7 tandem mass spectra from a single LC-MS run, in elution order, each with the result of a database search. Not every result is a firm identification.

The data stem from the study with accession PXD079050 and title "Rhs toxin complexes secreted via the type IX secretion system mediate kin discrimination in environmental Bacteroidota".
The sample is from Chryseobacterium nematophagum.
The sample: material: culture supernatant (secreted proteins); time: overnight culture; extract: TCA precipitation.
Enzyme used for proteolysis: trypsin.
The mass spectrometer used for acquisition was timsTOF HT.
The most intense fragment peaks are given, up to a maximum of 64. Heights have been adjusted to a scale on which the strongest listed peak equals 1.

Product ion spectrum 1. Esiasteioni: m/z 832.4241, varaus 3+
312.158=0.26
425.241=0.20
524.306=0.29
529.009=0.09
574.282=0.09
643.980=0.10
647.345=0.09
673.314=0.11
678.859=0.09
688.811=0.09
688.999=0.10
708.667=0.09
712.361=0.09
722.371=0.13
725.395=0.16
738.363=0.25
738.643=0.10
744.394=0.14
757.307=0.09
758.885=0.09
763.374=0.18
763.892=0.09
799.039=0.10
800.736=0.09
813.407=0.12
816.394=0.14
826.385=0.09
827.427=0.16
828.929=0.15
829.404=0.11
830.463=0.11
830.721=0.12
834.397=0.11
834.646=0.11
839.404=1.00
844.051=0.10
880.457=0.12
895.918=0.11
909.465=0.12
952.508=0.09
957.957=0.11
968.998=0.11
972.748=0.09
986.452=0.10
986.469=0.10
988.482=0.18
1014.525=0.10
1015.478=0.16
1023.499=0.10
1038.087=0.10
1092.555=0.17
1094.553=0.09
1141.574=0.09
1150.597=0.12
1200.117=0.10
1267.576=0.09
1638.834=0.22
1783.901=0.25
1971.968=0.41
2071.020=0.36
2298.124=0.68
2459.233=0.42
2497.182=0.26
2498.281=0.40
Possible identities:
1. PVDIVGMGDEKLTSTITGVEMFR (0.90)
Molecular formula: C108H179N27O36S2; Theoretical neutral mass: 2494.2447 Da; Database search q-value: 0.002; Stretches of unproven order: P1-D3, G8-K11, L12-T15, G18-R23
Labelled peaks: 738.363: y6; 839.404: y7 +T; 952.508: y8 +I; 1783.901: y16; 957.957: y17^2+ +M; 1971.968: y18 +G; 986.469: y18^2+; 2071.020: y19 +V; 1092.555: y20^2+ +I; 312.158: b3 +PVD; 425.241: b4 +I; 524.306: b5 +V; 712.361: b7 +GM; 1141.574: b11; 828.929: b16^2+; 763.374: b15-18^2+; 1638.834: b16-18

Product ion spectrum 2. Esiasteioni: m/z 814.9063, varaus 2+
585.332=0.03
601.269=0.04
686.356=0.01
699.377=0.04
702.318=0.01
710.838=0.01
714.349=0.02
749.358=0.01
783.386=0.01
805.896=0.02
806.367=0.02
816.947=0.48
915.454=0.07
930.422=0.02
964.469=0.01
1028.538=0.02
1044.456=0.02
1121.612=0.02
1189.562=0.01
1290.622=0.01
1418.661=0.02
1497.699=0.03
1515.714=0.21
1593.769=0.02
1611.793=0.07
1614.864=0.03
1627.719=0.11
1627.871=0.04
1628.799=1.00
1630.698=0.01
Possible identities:
1. IPETC[Carbamidomethyl]ITN[Deamidated]NPEIAR (0.90)
Molecular formula: C68H113N19O25S; Theoretical neutral mass: 1627.7876 Da; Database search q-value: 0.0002; Stretches of unproven order: E3-C5, T7-N8, P10-R14
Labelled peaks: 585.332: y5; 699.377: y6 +N; 915.454: y8 +TN[Deamidated]; 1028.538: y9 +I; 1418.661: y12 +ETC[Carbamidomethyl]; 1515.714: y13 +P; 601.269: b5; 714.349: b6 +I; 930.422: b8 +TN[Deamidated]; 1044.456: b9 +N; 1497.699: y13-18; 749.358: y13-18^2+; 686.356: a6; 805.896: precursor-18^2+; 1628.799: precursor; 702.318: internal PETC[Carbamidomethyl]IT

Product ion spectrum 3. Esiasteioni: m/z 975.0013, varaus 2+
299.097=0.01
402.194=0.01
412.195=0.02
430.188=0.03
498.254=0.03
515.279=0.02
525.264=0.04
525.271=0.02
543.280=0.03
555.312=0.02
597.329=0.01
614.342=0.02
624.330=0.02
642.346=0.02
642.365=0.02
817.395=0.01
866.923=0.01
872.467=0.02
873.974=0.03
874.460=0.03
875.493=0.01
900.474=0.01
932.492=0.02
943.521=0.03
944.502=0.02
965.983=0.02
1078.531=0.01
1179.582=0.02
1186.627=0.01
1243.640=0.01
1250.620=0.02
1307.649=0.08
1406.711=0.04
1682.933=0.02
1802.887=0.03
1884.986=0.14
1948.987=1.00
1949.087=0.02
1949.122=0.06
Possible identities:
1. SN[Deamidated]GGLLVGATMTM[Oxidation]RPDLAK (0.45)
2. SN[Deamidated]GGLLVGATM[Oxidation]TMRPDLAK (0.35)
Too few site-determining ions to place the modification firmly.
Labelled peaks for the leading candidate: 1078.531: y9; 1179.582: y10 +T; 1250.620: y11 +A; 1307.649: y12 +G; 1406.711: y13 +V; 873.974: y17^2+; 430.188: b5; 543.280: b6 +L; 642.346: b7 +V; 1802.887: b18; 1186.627: y11-64; 1243.640: y12-64; 1682.933: y17-64; 299.097: b4-18; 525.264: b6-18; 624.330: b7-18; 515.279: a6; 965.983: precursor-18^2+; 1948.987: precursor

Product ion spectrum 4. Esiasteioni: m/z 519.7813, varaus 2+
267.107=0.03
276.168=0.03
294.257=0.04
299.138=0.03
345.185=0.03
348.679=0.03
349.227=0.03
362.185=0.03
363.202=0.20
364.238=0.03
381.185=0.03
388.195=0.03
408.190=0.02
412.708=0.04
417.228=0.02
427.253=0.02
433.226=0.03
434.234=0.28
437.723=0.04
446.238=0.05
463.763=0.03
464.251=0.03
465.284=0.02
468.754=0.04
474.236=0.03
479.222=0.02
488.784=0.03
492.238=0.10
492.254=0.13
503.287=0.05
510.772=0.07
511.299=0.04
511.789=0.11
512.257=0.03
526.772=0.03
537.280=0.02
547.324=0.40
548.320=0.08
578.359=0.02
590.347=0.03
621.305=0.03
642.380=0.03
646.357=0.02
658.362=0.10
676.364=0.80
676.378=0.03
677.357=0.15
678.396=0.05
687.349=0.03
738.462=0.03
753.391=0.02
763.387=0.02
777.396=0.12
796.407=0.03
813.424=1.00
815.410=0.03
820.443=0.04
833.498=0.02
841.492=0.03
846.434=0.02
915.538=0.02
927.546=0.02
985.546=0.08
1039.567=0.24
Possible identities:
1. KFSAITDEK (0.55)
Labelled peaks: 492.238: y4; 676.364: y6 +AI; 276.168: b2 +KF; 363.202: b3 +S; 434.234: b4 +A; 547.324: b5 +I; 763.387: b7 +TD; 437.723: b8-18^2+; 510.772: precursor-18^2+

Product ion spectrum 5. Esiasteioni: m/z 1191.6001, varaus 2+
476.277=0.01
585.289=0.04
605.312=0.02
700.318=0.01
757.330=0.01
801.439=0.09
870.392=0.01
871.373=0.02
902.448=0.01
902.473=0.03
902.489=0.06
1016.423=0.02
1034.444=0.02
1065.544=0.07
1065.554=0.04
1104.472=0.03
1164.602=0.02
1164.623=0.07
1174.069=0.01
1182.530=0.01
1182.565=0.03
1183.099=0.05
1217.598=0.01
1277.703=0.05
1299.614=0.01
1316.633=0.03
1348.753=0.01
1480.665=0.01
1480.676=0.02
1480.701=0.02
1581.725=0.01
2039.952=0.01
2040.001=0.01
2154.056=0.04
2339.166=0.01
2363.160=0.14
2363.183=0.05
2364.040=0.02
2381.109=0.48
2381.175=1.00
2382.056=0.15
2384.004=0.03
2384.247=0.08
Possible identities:
1. IDINEN[Deamidated]GNYALVYTPVEEISK (0.95)
Molecular formula: C106H164N24O38; Theoretical neutral mass: 2381.1638 Da; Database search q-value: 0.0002; Stretches of unproven order: I1-D2, I3-E5, P15-V16, E18-K21
Labelled peaks: 476.277: y4; 605.312: y5 +E; 801.439: y7 +PV; 902.489: y8 +T; 1065.544: y9 +Y; 1164.623: y10 +V; 1277.703: y11 +L; 1348.753: y12 +A; 2154.056: y19; 585.289: b5; 700.318: b6 +N[Deamidated]; 757.330: b7 +G; 871.373: b8 +N; 1034.444: b9 +Y; 1480.701: b13; 1581.725: b14 +T; 1016.423: b9-18; 1299.614: b12-18; 1182.565: precursor-18^2+; 1183.099: precursor-17^2+

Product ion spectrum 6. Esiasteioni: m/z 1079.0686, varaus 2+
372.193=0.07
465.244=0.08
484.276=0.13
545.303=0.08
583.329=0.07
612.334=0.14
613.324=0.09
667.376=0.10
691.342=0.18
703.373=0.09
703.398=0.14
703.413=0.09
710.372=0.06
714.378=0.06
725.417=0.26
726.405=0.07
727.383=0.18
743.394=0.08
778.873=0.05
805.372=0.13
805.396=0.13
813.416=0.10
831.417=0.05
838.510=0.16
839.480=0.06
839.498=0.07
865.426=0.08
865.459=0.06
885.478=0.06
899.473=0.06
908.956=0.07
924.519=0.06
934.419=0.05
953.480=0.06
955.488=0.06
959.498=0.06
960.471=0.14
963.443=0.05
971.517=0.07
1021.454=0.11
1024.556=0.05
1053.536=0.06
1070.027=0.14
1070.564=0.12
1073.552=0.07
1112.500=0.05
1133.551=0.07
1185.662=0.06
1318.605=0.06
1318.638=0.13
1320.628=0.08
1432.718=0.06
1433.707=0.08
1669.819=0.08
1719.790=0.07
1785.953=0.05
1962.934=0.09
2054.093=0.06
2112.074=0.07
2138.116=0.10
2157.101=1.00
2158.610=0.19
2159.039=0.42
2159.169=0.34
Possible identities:
1. DAIALQILGQISQNPEFNGK as its M+1 isotope (0.60)
2. DAIALQILGQISQ[Deamidated]NPEFNGK (0.15)
A deamidated peptide is hard to tell from a heavier isotope of the unmodified one.
Labelled peaks for the leading candidate: 465.244: y4; 691.342: y6 +PE; 805.396: y7 +N; 1133.551: y10 +ISQ; 1318.638: y12 +GQ; 1785.953: y16; 484.276: b5; 612.334: b6 +Q; 725.417: b7 +I; 838.510: b8 +L

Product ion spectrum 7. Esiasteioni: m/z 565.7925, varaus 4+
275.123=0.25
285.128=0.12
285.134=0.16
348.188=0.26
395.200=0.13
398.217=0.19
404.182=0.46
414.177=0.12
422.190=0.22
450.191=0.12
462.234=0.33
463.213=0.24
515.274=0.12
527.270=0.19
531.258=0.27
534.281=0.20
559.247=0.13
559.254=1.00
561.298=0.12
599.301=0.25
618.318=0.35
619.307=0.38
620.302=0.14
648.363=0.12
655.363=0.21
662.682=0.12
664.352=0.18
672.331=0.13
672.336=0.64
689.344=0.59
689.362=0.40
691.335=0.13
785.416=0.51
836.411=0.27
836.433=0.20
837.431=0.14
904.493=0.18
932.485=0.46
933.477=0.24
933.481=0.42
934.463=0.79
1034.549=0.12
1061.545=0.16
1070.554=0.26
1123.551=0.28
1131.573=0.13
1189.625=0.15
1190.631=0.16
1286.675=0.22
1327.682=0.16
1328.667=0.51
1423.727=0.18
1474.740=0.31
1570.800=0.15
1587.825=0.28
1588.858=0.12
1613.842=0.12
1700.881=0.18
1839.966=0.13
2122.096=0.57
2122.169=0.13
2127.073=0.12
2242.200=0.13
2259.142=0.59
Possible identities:
1. HHFHILFHEKPFAGVNGSGK as its M+1 isotope (0.99)
Molecular formula: C106H151N31O25; Theoretical neutral mass: 2258.1497 Da; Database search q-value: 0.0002; Stretches of unproven order: E9-K10, G17-K20
Labelled peaks: 348.188: y4; 462.234: y5 +N; 561.298: y6 +V; 618.318: y7 +G; 689.362: y8 +A; 836.433: y9 +F; 933.477: y10 +P; 1190.631: y12 +EK; 1327.682: y13 +H; 664.352: y13^2+; 1474.740: y14 +F; 1587.825: y15 +L; 1700.881: y16 +I; 2122.096: y19 +HFH; 1061.545: y19^2+; 275.123: b2 +HH; 422.190: b3 +F; 559.254: b4 +H; 672.336: b5 +I; 785.416: b6 +L; 932.485: b7 +F; 1423.727: b11; 1570.800: b12 +F; 672.331: y8-17; 404.182: b3-18; 531.258: a4; 904.493: a7; 2259.142: precursor; 285.134: internal HF; 395.200: internal HEK; 398.217: internal FHI; 414.177: internal FHE; 837.431: y9 M+1; 933.481: b7 M+1